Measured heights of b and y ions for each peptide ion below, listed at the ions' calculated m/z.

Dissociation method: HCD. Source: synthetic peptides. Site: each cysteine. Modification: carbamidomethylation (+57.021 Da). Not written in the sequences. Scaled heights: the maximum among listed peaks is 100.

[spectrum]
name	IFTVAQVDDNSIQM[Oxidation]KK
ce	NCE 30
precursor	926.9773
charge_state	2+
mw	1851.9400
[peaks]
147.113 [7] [y(1)], 261.160 [77] [b(2)], 275.208 [14] [y(2)], 362.207 [98] [b(3)], 422.243 [26] [y(3)]
461.276 [14] [b(4)], 532.313 [25] [b(5)], 550.302 [28] [y(4)], 660.372 [23] [b(6)], 661.324 [7] [y(11)^2]
663.386 [12] [y(5)], 696.843 [56] [y(12)^2], 746.377 [40] [y(13)^2], 750.418 [16] [y(6)], 759.440 [19] [b(7)]
796.901 [84] [y(14)^2], 864.461 [44] [y(7)], 870.435 [23] [y(15)^2], 874.467 [7] [b(8)], 979.488 [37] [y(8)]
989.494 [4] [b(9)], 1094.515 [96] [y(9)], 1193.583 [93] [y(10)], 1303.653 [14] [b(12)], 1321.642 [60] [y(11)]
1392.679 [100] [y(12)], 1491.747 [5] [y(13)], 1592.795 [14] [y(14)]

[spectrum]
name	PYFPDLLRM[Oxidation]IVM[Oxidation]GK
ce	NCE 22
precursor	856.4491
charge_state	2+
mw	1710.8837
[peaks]
261.123 [50] [b(2)], 351.170 [50] [y(3)], 408.192 [75] [b(3)], 620.271 [50] [b(5)], 652.857 [75] [y(11)^2]
726.391 [100] [y(12)^2], 754.886 [50] [b(12)^2], 783.396 [50] [b(13)^2], 1002.541 [25] [b(8)], 1092.627 [50] [y(9)]
1304.707 [50] [y(11)], 1361.729 [75] [b(11)]

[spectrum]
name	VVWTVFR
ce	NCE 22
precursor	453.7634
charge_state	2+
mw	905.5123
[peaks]
199.144 [31] [b(2)], 322.187 [3] [y(2)], 354.695 [19] [y(5)^2], 385.223 [2] [b(3)], 404.229 [2] [y(6)^2]
421.256 [7] [y(3)], 486.271 [1] [b(4)], 522.303 [19] [y(4)], 708.383 [100] [y(5)], 807.451 [6] [y(6)]

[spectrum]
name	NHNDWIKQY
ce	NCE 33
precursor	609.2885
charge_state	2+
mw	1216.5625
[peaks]
182.081 [18] [y(1)], 252.109 [100] [b(2)], 310.140 [31] [y(2)], 334.133 [2] [b(5)^2], 366.152 [14] [b(3)]
438.235 [41] [y(3)], 454.722 [4] [b(7)^2], 481.179 [48] [b(4)], 518.752 [20] [b(8)^2], 551.319 [5] [y(4)]
552.267 [7] [y(8)^2], 667.258 [66] [b(5)], 737.398 [4] [y(5)], 780.342 [62] [b(6)], 852.425 [2] [y(6)]
908.437 [13] [b(7)], 966.468 [8] [y(7)]

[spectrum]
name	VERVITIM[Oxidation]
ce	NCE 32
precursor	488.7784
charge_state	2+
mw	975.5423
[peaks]
166.053 [100] [y(1)], 229.118 [1] [b(2)], 279.137 [14] [y(2)], 349.713 [2] [b(6)^2], 380.185 [3] [y(3)]
385.219 [8] [b(3)], 484.288 [7] [b(4)], 597.372 [17] [b(5)], 698.420 [38] [b(6)], 748.439 [2] [y(6)]
811.504 [24] [b(7)], 877.481 [2] [y(7)]

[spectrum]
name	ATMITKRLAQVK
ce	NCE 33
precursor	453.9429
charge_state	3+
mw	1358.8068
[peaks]
147.113 [46] [y(1)], 173.092 [25] [b(2)], 246.181 [17] [y(2)], 323.683 [3] [b(6)^2], 357.735 [4] [y(6)^2]
374.240 [5] [y(3)], 421.782 [8] [y(7)^2], 472.306 [59] [y(8)^2], 528.848 [100] [y(9)^2], 594.368 [95] [y(10)^2]
644.892 [39] [y(11)^2], 714.462 [6] [y(6)], 842.557 [9] [y(7)], 943.605 [32] [y(8)], 1056.689 [11] [y(9)]

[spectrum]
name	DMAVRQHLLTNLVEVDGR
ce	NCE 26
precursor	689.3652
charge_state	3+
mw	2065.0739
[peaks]
232.140 [43] [y(2)], 419.703 [50] [b(7)^2], 446.236 [14] [y(4)], 476.245 [100] [b(8)^2], 532.787 [71] [b(9)^2]
575.278 [71] [y(5)], 583.311 [29] [b(10)^2], 640.332 [57] [b(11)^2], 674.347 [93] [y(6)], 683.378 [64] [y(12)^2]
696.874 [93] [b(12)^2], 701.340 [7] [b(6)], 746.409 [36] [b(13)^2], 787.431 [21] [y(7)], 810.930 [14] [b(14)^2]
838.399 [36] [b(7)], 901.474 [43] [y(8)], 910.510 [14] [y(16)^2], 917.978 [29] [b(16)^2], 951.483 [14] [b(8)]
1002.521 [64] [y(9)], 1064.567 [7] [b(9)], 1115.605 [29] [y(10)]

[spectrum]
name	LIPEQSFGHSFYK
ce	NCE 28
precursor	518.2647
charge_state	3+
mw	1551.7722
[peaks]
147.113 [5] [y(1)], 227.175 [14] [b(2)], 310.176 [3] [y(2)], 443.216 [44] [y(7)^2], 457.245 [2] [y(3)]
544.277 [5] [y(4)], 550.762 [6] [y(9)^2], 615.283 [7] [y(10)^2], 663.809 [100] [y(11)^2], 681.336 [2] [y(5)]
720.351 [1] [y(12)^2], 738.357 [6] [y(6)], 885.425 [3] [y(7)], 972.457 [8] [y(8)], 1100.516 [7] [y(9)]
1229.559 [3] [y(10)]

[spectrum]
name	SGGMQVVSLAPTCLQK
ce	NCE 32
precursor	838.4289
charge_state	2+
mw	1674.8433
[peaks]
145.061 [2] [b(2)], 147.113 [5] [y(1)], 202.082 [27] [b(3)], 275.171 [5] [y(2)], 333.123 [19] [b(4)]
388.255 [10] [y(3)], 461.181 [25] [b(5)], 548.286 [14] [y(4)], 560.250 [30] [b(6)], 649.334 [4] [y(5)]
659.318 [9] [b(7)], 746.387 [100] [y(6)], 817.424 [55] [y(7)], 930.508 [19] [y(8)], 1017.540 [56] [y(9)]
1116.608 [52] [y(10)], 1215.677 [18] [y(11)], 1343.735 [3] [y(12)]

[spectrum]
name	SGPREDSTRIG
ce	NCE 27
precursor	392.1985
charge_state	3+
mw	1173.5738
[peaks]
145.061 [13] [b(2)], 189.123 [1] [y(2)], 321.646 [2] [b(6)^2], 345.224 [3] [y(3)], 446.272 [9] [y(4)]
467.241 [5] [y(8)^2], 493.736 [2] [b(9)^2], 515.767 [100] [y(9)^2], 533.304 [12] [y(5)], 544.278 [53] [y(10)^2]
642.284 [2] [b(6)], 648.331 [3] [y(6)], 777.374 [2] [y(7)]